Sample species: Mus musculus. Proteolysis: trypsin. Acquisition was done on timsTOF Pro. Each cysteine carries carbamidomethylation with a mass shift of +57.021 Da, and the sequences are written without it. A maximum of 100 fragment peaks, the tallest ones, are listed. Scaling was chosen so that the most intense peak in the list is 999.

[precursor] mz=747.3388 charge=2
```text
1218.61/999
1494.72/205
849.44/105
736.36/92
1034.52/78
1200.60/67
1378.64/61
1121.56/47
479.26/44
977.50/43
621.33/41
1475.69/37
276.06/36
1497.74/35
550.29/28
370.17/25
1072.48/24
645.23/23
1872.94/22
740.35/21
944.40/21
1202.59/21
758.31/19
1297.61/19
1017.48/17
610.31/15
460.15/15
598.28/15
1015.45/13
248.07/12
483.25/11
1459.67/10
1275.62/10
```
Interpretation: DCPSGQLDAAGFQK (confident)
Calculated monoisotopic mass: 1492.6616 Da; Matched intensity: 78%; Cleavages seen: 10 of 13; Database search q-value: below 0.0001; Protein match: Neuronal calcium sensor 1 (Ncs1, Q8BNY6); Protein's organism: Mus musculus
Ion assignments:
ion	m/z
a2	248.07
b2	276.06
internal PSGQ	370.17
b4	460.15
y4	479.26
y5	550.29
internal PSGQLD	598.28
y6	621.33
b6	645.23
y7	736.36
b7	758.31
y8	849.44
y9	977.50
y10	1034.52
y11	1121.56
y12-H2O	1200.60
y12	1218.61
y13	1378.64